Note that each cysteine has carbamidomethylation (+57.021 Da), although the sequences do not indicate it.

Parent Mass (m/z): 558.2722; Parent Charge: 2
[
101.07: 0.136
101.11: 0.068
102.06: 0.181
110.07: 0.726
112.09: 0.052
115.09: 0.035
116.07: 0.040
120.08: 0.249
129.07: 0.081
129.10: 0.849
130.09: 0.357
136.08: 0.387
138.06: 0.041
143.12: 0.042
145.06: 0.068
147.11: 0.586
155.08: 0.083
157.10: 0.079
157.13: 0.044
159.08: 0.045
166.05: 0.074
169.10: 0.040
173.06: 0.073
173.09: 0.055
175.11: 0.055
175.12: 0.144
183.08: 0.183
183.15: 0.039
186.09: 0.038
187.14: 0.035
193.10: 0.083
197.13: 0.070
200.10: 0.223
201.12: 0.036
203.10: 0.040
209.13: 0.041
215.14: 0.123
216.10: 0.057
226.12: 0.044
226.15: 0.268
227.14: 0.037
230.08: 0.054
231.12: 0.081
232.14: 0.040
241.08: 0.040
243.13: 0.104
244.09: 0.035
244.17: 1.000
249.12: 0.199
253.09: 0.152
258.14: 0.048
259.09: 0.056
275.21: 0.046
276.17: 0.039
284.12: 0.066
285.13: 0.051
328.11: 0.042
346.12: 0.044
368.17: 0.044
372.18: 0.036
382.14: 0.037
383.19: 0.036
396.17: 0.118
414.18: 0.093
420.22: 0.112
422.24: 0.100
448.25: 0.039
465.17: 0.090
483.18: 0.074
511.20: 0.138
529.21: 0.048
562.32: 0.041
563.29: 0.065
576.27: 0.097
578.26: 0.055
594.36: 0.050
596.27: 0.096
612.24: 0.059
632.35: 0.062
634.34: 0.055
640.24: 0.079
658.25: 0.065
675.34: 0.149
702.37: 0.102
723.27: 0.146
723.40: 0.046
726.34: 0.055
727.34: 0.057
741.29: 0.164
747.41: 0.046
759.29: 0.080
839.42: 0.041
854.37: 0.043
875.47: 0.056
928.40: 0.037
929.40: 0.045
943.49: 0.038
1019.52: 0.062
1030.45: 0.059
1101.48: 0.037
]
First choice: EFHDETLPK
Confidence: near certain, 99%
Formula: C50H74N12O17; Calculated mass: 1114.5295 Da; Precursor error: +0.3 ppm; Matched intensity: 57%; Backbone bonds with an ion: 7 of 8; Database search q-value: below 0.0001; Protein's organism: Bordetella bronchiseptica; Stretches of unproven order: E1-F2
Fragment assignments: 101.11: imm. K, 102.06: a_1+, 110.07: imm. H, 120.08: imm. F, 129.10: y_1-H2O+, 130.09: y_1-NH3+, 147.11: y_1+, 187.14: int. TL-CO, 197.13: int. TL-H2O, 215.14: int. TL, 226.15: y_2-H2O+, 227.14: y_2-NH3+, 244.17: y_2+, 249.12: a_2+, 253.09: int. HD, 285.13: int. FH, 328.11: int. DET-H2O, 346.12: int. DET, 382.14: int. HDE, 396.17: b_3-H2O+, 414.18: b_3+, 420.22: y_7++, 483.18: int. HDET, 511.20: b_4-H2O+, 529.21: b_4+, 640.24: b_5-H2O+, 658.25: b_5+, 702.37: y_6+, 741.29: b_6-H2O+, 759.29: b_6+, 839.42: y_7+, 854.37: b_7-H2O+

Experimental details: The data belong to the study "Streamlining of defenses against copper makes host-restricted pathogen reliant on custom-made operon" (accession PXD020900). Taxonomy: Bordetella bronchiseptica. Protease used: trypsin. The experiment used Q Exactive as its mass spectrometer.